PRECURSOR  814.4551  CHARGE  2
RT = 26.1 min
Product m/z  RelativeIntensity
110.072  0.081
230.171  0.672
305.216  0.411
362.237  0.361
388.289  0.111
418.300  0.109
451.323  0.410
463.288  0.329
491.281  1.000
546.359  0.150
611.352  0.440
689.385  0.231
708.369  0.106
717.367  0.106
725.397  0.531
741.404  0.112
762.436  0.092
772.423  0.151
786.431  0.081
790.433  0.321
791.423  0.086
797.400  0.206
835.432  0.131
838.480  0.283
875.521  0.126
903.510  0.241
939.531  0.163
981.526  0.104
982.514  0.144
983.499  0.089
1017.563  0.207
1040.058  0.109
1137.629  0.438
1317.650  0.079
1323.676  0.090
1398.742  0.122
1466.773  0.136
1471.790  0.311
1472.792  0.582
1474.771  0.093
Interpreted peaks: 305.216 cleaved tag; 362.237 b1; 451.323 y1; 463.288 a2; 491.281 b2; 611.352 y2; 689.385 b4; 708.369 y3-NH3; 725.397 y3; 762.436 a5; 772.423 b5-H2O; 790.433 b5; 838.480 y4; 875.521 a6; 903.510 b6; 939.531 y5; 1017.563 b7; 1137.629 y7
Top candidate: [TMTpro]-GEPTTLNC[Carbamidomethyl]K[TMTpro] - 99%
PTMs: a TMTpro tag on the N-terminus, carbamidomethylation on C8 and a TMTpro tag on K9; Molecular formula: C57[13C]14H120N14[15N]4O22S; Error: +3.7 ppm; Intensity explained: 61%; Cleavages seen: 7 of 8; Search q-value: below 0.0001; Taxon: Mus musculus; Residues the ladder does not order: P3-T4

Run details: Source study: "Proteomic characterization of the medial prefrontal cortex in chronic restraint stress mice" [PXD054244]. The sample was prepared from Mus musculus. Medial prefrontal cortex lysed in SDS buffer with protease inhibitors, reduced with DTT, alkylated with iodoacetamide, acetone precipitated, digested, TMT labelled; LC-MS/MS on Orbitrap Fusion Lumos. Peptides were generated by digestion with trypsin. The peptides were measured on Orbitrap Fusion Lumos.